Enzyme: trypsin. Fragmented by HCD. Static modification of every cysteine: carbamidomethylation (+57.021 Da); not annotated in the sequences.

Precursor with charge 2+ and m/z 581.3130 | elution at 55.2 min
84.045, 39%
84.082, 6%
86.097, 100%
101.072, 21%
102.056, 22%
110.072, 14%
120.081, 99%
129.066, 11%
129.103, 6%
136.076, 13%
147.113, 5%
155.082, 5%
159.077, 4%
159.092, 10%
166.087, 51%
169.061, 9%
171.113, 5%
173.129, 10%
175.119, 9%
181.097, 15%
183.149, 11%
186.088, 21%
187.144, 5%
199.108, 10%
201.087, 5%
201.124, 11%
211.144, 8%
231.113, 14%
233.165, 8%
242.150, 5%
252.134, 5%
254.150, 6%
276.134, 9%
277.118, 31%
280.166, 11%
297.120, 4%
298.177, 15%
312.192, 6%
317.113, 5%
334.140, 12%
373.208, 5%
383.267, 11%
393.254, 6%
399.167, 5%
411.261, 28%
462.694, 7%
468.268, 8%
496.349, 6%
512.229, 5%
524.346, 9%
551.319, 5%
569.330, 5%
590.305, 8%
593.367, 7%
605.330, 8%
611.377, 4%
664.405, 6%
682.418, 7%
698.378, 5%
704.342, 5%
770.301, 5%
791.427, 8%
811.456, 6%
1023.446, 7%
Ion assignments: 166.09: y1+ +F | 211.14: b2+ +IP | 312.19: b3+ +T | 411.26: b4+ +V | 524.35: b5+ +I | 611.38: b6+ +S | 682.42: b7+ +A | 811.46: b8+ +E | 276.13: y2-H2O+ | 277.12: y2-NH3+ | 334.14: y3-NH3+ | 393.25: b4-H2O+ | 593.37: b6-H2O+ | 664.41: b7-H2O+ | 183.15: a2+ | 383.27: a4+ | 496.35: a5+ | 159.08: SA internal | 171.11: PT-CO internal | 173.13: TV-CO internal | 181.10: PT-H2O internal | 186.09: GQ internal | 199.11: PT internal | 201.09: AE internal | 201.12: TV internal | 280.17: PTV-H2O internal | 298.18: PTV internal | 569.33: PTVISA internal | 84.05: Imm-E-H2O | 86.10: Imm-L/I | 101.07: Imm-Q | 102.06: Imm-E | 120.08: Imm-F
Peptide: IPTVISAEGQF
Certainty: 99%
PTMs: none; Elemental formula: C53H84N12O17; Mass error: +3.2 ppm; Share of listed intensity explained: 73%; Backbone bonds with an ion: 8 of 10; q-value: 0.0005